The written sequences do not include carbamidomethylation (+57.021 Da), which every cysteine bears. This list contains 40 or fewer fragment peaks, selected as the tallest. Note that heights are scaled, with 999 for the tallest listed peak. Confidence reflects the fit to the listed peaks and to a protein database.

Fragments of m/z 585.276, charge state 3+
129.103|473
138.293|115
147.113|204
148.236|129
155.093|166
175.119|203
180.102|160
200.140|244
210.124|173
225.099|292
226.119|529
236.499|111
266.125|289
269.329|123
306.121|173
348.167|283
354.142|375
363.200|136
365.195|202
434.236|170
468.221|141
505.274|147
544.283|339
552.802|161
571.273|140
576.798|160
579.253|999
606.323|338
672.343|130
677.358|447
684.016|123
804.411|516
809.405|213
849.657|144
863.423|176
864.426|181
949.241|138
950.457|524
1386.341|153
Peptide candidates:
- HSEPQPQSGEATAATSR, secure, 99%
Modified residues: none | Monoisotopic mass: 1752.8027 Da | Intensity explained: 41% | Taxon: Sparus aurata | Neutral mass: 1752.806 Da | Residues whose order the peaks leave open: H1-S2, P4-Q5, P6-Q7, G9-E10, T15-S16
Marked peaks: 175.119 [y1]; 225.099 [b2]; 354.142 [b3]; 363.200 [y3]; 434.236 [y4]; 505.274 [y5]; 579.253 [b5]; 606.323 [y6]; 677.358 [y7]; 863.423 [y9]; 864.426 [y9 isotope]; 950.457 [y10]

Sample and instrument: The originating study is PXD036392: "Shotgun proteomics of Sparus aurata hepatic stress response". Derived from Sparus aurata. Sample conditions: material: liver; trial: net handling; time: 45 days. Digest: trypsin. Instrument | Q Exactive.